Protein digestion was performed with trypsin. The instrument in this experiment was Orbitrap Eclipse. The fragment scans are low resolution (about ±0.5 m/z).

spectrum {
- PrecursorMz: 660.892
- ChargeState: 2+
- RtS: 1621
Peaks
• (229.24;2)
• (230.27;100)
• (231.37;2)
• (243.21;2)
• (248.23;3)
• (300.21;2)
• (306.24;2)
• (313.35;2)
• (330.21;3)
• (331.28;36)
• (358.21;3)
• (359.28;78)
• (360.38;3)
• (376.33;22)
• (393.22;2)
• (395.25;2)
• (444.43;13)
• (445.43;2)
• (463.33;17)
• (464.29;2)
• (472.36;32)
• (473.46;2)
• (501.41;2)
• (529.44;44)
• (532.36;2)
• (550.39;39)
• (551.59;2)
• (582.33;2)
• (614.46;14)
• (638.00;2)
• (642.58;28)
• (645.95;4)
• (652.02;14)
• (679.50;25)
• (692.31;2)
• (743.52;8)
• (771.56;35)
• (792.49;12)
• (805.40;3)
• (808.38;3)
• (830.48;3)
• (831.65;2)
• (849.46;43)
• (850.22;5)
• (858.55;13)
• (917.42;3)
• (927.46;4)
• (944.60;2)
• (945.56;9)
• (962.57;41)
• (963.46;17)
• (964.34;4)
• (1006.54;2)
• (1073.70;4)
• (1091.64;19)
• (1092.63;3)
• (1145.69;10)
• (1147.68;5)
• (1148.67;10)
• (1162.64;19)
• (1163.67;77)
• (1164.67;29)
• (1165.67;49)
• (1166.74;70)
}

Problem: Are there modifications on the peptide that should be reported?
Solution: Yes. Mods: a TMT 6/10/11-plex tag on the N-terminus and a TMT 6/10/11-plex tag on K8.

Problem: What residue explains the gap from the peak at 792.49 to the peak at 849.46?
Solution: The residue matching the gap of 56.97 is glycine (G), residue mass 57.02.

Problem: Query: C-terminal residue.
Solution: K, lysine.

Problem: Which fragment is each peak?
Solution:
- a1, 331.28
- b1, 359.28
- b1+i, 360.38
- y1, 376.33
- a2, 444.43
- y2, 463.33
- y2+i, 464.29
- b2, 472.36
- b2+i, 473.46
- a3, 501.41
- b3, 529.44
- y3-H2O, 532.36
- y3, 550.39
- y3+i, 551.59
- a4, 614.46
- b4, 642.58
- prec-H2O(2+), 652.02
- y4, 679.50
- a5, 743.52
- b5, 771.56
- y5, 792.49
- a6, 830.48
- y6, 849.46
- b6, 858.55
- b7-H2O, 927.46
- y7-H2O, 944.60
- b7, 945.56
- y7, 962.57
- y7+i, 963.46

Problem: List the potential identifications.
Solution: (tmt)-ELGLESSK(tmt)
Assignment confidence: 99%

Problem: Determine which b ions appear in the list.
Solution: b1, b2, b3, b4, b5, b6 and b7.

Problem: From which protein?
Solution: Diamine oxidase [copper-containing] (Aoc1, Q8JZQ5), residues 53 to 60.